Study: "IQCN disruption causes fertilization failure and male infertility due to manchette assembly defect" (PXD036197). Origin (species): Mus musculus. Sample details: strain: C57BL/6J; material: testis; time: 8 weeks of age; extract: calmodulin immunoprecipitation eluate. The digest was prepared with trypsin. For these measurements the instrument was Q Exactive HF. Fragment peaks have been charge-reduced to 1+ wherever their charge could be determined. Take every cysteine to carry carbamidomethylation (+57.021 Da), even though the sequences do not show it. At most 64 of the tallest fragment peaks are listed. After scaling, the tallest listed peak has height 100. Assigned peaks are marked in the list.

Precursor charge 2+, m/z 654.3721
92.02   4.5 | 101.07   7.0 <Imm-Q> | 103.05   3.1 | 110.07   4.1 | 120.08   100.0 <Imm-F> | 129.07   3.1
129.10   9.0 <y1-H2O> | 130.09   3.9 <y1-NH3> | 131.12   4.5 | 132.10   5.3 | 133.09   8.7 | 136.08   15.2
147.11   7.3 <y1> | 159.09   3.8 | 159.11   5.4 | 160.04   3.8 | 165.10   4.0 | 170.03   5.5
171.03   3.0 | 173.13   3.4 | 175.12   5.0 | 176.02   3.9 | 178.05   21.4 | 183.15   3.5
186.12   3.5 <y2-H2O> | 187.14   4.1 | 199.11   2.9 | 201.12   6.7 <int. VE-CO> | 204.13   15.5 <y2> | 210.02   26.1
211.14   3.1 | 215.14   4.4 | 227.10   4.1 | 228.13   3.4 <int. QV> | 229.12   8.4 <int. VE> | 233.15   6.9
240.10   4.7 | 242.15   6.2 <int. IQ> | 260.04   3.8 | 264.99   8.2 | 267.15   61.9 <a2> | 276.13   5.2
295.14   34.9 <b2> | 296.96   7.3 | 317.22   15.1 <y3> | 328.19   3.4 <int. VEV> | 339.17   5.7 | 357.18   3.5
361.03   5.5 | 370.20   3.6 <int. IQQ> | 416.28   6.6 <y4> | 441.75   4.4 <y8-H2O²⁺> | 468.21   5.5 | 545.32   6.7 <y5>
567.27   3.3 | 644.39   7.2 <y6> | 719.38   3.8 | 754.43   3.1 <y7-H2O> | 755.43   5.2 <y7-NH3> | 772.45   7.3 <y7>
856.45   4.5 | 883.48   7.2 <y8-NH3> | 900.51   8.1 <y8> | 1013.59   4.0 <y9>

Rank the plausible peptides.
FFIQQVEVLGK
Match confidence: 0.99

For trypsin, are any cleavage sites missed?
No, none.

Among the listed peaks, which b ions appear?
b2.

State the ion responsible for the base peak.
m/z 120.08 represents Imm-F, namely the immonium ion of phenylalanine.